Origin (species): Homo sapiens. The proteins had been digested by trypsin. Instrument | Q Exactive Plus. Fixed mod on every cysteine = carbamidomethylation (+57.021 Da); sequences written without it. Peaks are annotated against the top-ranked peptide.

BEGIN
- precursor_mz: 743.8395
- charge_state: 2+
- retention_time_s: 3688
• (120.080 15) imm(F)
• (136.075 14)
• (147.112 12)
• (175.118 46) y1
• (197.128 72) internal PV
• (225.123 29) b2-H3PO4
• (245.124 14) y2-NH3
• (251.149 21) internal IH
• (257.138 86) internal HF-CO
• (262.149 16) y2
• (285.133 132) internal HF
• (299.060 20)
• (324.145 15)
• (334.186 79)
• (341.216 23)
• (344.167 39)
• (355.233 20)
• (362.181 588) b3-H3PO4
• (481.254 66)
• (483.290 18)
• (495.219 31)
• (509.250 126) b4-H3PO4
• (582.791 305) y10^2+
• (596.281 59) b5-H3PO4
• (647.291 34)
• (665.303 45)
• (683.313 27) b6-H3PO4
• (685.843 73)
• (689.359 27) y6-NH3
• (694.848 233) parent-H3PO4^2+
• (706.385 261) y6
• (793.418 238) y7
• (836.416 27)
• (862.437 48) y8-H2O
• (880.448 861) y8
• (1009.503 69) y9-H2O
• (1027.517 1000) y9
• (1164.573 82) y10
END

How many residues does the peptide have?
Its length is 12 residues.

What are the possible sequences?
(+42.01)-S(+79.97)IHFSSPVFTSR (very high)